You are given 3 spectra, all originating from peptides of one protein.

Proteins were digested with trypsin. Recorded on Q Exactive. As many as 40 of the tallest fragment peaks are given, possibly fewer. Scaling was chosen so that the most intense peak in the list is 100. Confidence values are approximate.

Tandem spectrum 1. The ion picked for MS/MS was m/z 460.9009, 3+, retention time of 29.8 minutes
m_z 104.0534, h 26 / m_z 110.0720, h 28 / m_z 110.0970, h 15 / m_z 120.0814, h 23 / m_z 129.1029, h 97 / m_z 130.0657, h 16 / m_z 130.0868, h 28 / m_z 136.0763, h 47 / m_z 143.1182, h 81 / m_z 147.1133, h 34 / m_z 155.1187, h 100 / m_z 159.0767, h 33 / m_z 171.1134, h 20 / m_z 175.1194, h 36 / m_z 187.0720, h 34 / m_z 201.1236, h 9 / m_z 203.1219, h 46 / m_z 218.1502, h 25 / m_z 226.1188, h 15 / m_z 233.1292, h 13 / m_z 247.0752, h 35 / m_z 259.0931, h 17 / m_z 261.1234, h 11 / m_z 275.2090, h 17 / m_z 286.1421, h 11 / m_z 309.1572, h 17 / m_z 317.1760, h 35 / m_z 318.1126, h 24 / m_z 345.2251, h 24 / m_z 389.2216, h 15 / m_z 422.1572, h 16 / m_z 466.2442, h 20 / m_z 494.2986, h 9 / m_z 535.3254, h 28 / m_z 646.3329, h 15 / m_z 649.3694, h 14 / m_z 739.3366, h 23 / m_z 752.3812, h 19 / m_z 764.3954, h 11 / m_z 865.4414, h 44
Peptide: VMDAVTDNPYKK (confidence 99%)
Assigned peaks: 129.1029 y1-H2O+ | 136.0763 Imm-Y | 203.1219 a2+ | 865.4414 y7+ | 147.1133 y1+ | 130.0868 y1-NH3+ | 535.3254 y4+ | 104.0534 Imm-M | 318.1126 int. MDA | 275.2090 y2+ | 389.2216 int. PYK | 649.3694 y5+ | 286.1421 int. DAV | 764.3954 y6+

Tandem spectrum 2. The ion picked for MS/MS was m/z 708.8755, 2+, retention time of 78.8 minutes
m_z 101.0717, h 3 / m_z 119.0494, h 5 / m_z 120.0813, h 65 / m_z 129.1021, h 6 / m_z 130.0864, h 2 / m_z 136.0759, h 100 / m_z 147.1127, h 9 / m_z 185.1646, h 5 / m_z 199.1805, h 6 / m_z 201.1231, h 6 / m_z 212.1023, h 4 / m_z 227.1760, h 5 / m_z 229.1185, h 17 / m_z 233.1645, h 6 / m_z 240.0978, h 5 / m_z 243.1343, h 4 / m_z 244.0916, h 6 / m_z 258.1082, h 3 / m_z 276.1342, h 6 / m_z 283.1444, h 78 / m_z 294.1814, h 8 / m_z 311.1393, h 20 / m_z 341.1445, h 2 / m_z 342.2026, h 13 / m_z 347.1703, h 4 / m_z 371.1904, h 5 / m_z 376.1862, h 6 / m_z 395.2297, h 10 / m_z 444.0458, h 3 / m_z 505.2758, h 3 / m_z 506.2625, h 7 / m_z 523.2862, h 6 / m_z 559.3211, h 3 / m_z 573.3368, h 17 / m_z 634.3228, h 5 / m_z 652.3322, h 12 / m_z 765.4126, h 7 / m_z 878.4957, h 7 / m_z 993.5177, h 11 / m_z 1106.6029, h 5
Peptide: YFIDLLEQTFK (confidence 99%)
Assigned peaks: 136.0759 Imm-Y | 283.1444 a2+ | 120.0813 Imm-F | 311.1393 b2+ | 229.1185 int. ID | 342.2026 int. IDL | 652.3322 b5+ | 993.5177 y8+ | 395.2297 y3+ | 147.1127 y1+ | 294.1814 y2+ | 765.4126 b6+ | 878.4957 y7+ | 506.2625 y4-NH3+ | 199.1805 int. LL-CO | 129.1021 y1-H2O+ | 201.1231 int. ID-CO | 523.2862 y4+ | 376.1862 int. FID | 227.1760 int. LL | 1106.6029 y9+ | 371.1904 int. LEQ | 240.0978 int. EQ-H2O | 634.3228 b5-H2O+ | 243.1343 int. LE | 101.0717 Imm-Q | 505.2758 y4-H2O+ | 258.1082 int. EQ | 130.0864 y1-NH3+

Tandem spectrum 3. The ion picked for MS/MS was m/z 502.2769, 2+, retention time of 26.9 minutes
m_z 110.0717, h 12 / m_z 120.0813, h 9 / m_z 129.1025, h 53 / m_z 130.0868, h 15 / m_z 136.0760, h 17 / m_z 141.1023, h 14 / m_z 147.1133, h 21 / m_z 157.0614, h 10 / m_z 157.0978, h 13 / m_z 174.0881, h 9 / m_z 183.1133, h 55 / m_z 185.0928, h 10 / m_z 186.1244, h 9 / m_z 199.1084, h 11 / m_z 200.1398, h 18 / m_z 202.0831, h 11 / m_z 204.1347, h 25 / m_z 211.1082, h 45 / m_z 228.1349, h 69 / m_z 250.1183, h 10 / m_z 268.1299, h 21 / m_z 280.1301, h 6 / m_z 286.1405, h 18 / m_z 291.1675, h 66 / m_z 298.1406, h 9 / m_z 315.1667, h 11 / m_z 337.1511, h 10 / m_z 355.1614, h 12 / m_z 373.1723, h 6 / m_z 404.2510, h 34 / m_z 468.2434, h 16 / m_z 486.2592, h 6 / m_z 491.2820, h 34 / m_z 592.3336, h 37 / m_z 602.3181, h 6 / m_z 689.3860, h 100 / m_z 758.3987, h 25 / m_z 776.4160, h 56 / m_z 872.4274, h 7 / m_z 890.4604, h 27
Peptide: LNSPTSLSGK (confidence 99%)
Assigned peaks: 689.3860 y7+ | 228.1349 b2+ | 291.1675 y3+ | 776.4160 y8+ | 129.1025 y1-H2O+ | 211.1082 b2-NH3+ | 592.3336 y6+ | 404.2510 y4+ | 491.2820 y5+ | 890.4604 y9+ | 758.3987 y8-H2O+ | 204.1347 y2+ | 147.1133 y1+ | 268.1299 int. SPT-H2O | 286.1405 int. SPT | 200.1398 a2+ | 130.0868 y1-NH3+ | 157.0978 int. SP-CO | 202.0831 int. NS | 315.1667 b3+ | 199.1084 int. PT | 185.0928 int. SP | 174.0881 int. NS-CO | 186.1244 y2-H2O+ | 298.1406 b3-NH3+ | 486.2592 int. PTSLS | 373.1723 int. SPTS

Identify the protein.
Lipoprotein (FUT82_16435, A0A0B7GYT7, Treponema phagedenis).

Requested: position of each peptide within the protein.
LNSPTSLSGK (65-74), VMDAVTDNPYKK (138-149), YFIDLLEQTFK (162-172).

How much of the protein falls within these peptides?
The coverage comes to 33 of 186 residues, or 18%.